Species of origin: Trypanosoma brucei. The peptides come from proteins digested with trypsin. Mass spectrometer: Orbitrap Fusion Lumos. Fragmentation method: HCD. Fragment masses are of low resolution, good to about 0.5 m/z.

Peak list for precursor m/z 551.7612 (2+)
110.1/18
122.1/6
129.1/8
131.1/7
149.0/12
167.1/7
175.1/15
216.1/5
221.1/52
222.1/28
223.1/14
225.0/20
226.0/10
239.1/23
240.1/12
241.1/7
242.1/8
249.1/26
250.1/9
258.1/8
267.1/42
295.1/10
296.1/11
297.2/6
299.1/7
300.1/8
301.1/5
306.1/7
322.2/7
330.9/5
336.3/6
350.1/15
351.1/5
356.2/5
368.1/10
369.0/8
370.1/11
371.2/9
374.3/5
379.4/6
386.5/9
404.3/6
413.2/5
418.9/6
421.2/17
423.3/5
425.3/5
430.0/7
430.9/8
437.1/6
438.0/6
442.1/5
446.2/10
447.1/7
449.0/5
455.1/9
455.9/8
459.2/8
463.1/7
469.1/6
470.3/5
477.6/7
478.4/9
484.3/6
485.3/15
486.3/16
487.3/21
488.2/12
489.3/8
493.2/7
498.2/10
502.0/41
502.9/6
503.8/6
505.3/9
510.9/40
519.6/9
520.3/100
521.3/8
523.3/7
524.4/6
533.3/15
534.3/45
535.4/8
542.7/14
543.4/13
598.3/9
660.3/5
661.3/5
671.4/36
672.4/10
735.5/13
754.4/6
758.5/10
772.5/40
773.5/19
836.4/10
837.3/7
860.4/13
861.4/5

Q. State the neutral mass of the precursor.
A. 1101.508 Da [(m/z − 1.00728) × 2].

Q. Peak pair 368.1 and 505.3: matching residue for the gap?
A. Here the gap is 137.2, a match for histidine (H) with its residue mass of 137.1.

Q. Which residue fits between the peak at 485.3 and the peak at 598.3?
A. Spacing 113.0 -> leucine or isoleucine (L/I), residue mass 113.1.

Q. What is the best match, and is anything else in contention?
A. EHTHLYM[Oxidation]R (almost certain, 99%)

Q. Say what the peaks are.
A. 110.1 (imm(H)), 175.1 (y(1)), 239.1 (a(2)), 249.1 (b(2)-H2O), 267.1 (b(2)), 322.2 (y(2)), 350.1 (b(3)-H2O), 368.1 (b(3)), 485.3 (y(3)), 487.3 (b(4)-H2O or y(7)^2), 505.3 (b(4)), 542.7 (precursor-H2O^2), 598.3 (y(4)), 735.5 (y(5)), 836.4 (y(6))

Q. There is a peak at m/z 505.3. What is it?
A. That's b(4) at m/z 505.3, in other words the first 4 residues (EHTH), charge 1+.

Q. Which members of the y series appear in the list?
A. y1, y2, y3, y4, y5 and y6.

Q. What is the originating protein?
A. Mitochondrial processing peptidase, beta subunit, putative (Tb05.28F8.230, Q57W51), residues 114 to 121.